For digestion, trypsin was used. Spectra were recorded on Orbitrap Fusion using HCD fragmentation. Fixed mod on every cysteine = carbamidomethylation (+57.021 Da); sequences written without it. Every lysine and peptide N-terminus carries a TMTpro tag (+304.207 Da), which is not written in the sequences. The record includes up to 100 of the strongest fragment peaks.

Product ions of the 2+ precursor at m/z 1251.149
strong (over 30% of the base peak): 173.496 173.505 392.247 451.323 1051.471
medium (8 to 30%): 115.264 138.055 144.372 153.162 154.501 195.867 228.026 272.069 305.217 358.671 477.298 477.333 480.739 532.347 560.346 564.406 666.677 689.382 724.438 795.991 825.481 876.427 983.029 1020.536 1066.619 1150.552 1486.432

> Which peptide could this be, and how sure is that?
SPAESCDVLGDIQTCIK (confidence 99%)

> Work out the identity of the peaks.
intact tag	305.217
b1	392.247
y1	451.323
a3	532.347
b3	560.346
y2	564.406
b4	689.382
y3	724.438
y4	825.481
b7	1051.471
y6	1066.619
b8	1150.552

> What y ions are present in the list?
y1, y2, y3, y4 and y6.

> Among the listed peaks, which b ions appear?
b1, b3, b4, b7 and b8.

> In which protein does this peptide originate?
Myb-binding protein 1A (Mybbp1a, Q7TPV4), residues 607 to 623.